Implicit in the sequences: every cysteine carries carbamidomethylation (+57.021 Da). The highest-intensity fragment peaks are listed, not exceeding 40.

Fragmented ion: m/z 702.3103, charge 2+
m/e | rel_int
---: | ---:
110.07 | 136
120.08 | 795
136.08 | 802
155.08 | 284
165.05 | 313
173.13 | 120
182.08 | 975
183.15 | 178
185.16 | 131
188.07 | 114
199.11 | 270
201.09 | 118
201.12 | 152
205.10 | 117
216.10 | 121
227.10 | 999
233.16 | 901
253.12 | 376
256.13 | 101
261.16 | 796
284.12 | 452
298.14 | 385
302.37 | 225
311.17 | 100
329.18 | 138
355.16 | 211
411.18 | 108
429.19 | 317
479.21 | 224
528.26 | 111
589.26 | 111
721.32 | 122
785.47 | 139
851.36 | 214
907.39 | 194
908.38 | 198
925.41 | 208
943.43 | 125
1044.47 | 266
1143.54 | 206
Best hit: QSLYDNFGPEAY
Posterior probability: 0.99
Monoisotopic mass: 1402.6041 Da; Error: +1.4 ppm; Cleavages seen: 6 of 11; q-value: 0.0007; Peptide ends: one end was not made by the enzyme; Residues whose order the peaks leave open: Q1-S2, Y4-N6, F7-G8, P9-E10
Identified fragments: 182.08: y1 | 253.12: y2 | 479.21: y4 | 216.10: b2 | 329.18: b3 | 721.32: b6 | 925.41: b8 | 311.17: b3-H2O | 589.26: b5-H2O | 851.36: b7-NH3 | 907.39: b8-H2O | 908.38: b8-NH3 | 284.12: internal GPE | 298.14: internal PEA | 355.16: internal GPEA | 120.08: F immonium | 136.08: Y immonium

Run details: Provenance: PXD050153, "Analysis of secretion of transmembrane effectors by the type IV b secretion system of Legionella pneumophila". Source organism: Legionella pneumophila. The digest was prepared with trypsin. Spectra were recorded on Q Exactive using HCD fragmentation.